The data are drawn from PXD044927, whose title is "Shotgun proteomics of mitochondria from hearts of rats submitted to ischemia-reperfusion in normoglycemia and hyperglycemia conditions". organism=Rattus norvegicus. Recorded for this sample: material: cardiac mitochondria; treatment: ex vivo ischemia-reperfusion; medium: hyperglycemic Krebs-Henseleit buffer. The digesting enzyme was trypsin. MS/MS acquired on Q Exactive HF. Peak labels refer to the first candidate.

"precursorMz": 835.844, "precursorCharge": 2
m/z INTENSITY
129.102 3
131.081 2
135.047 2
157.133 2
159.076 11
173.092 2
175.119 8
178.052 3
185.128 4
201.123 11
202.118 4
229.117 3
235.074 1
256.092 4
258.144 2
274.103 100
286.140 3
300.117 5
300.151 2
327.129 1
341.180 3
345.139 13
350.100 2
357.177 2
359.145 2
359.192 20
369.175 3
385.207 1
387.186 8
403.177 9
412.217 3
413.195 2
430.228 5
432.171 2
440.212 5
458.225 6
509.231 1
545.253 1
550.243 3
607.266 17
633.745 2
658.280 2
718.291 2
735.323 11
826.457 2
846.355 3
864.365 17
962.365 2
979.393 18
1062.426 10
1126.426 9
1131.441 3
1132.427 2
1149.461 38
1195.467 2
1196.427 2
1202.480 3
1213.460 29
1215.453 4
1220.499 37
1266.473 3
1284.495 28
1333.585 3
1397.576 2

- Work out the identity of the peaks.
  m/z 274.103: b3
m/z 1149.461: y9-CH4SO
m/z 1220.499: y10-CH4SO
m/z 1213.460: y9
m/z 1284.495: y10
m/z 359.192: a4
m/z 979.393: y7
m/z 864.365: y6
m/z 607.266: y4
m/z 159.076: b2
m/z 735.323: y5
m/z 201.123: DI-CO internal
m/z 1062.426: y8-CH4SO
m/z 1126.426: y8
m/z 403.177: y2
m/z 387.186: b4
m/z 175.119: y1
m/z 458.225: b5
m/z 440.212: b5-H2O
m/z 430.228: a5
m/z 256.092: b3-H2O
m/z 185.128: IA internal
m/z 229.117: DI internal
m/z 286.140: GDI internal
m/z 846.355: y6-H2O
m/z 550.243: y3
m/z 1333.585: y11-CH4SO
m/z 369.175: b4-H2O
m/z 1397.576: y11
m/z 633.745: y10-H2O^2
m/z 131.081: a2
m/z 962.365: y7-NH3
m/z 1196.427: y9-NH3
m/z 357.177: GDIA internal
m/z 350.100: SM[Oxidation]D internal
m/z 157.133: IA-CO internal
m/z 718.291: y5-NH3
m/z 545.253: b6
m/z 235.074: SM[Oxidation] internal

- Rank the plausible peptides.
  {"TGDIASM[Oxidation]DEQGFC[Nethylmaleimide]R": "almost certain"}

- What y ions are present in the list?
  y1, y2, y3, y4, y5, y6, y7, y8, y9, y10 and y11.